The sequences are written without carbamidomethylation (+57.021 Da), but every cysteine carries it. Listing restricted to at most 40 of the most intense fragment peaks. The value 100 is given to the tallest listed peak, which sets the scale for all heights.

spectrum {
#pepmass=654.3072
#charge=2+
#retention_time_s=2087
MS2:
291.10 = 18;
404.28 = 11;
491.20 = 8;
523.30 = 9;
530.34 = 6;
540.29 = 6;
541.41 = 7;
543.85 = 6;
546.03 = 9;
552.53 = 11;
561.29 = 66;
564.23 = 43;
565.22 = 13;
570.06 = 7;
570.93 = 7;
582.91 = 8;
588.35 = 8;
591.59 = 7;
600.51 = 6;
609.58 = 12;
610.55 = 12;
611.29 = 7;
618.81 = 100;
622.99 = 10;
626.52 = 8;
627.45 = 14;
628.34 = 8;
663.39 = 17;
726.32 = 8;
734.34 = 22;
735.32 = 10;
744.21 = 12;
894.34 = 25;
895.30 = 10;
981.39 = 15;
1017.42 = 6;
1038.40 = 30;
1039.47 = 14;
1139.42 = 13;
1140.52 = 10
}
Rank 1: APTGSCAVCISGK - 0.99
Modified residues: only the fixed ones; Chemical formula: C52H90N16O19S2; Error: -0.8 ppm; Matched intensity: 74%; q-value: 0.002; Neutral mass: 1306.600 Da
Peak annotations:
291.10	y3
404.28	y4
491.20	y9(2+)
561.29	y11-18(2+)
564.23	y5
565.22	y5 isotope
570.06	y11(2+)
618.81	y12(2+)
663.39	y6
726.32	b8-18
734.34	y7
735.32	y7 isotope
744.21	b8
894.34	y8
895.30	y8 isotope
981.39	y9
1017.42	b10
1038.40	y10
1039.47	y10 isotope
1139.42	y11
1140.52	y11 isotope

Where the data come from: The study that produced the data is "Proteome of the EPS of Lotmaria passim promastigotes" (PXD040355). The sample: organism: Lotmaria passim; material: extracellular polymeric substances with extracellular vesicles from promastigotes; time: late-log phase; extract: 100,000 x g ultracentrifugation pellet, in-gel trypsin digest. Peptides were generated by digestion with trypsin. These are CID spectra acquired on LTQ Orbitrap Velos. Fragment m/z values are accurate only to about 0.5.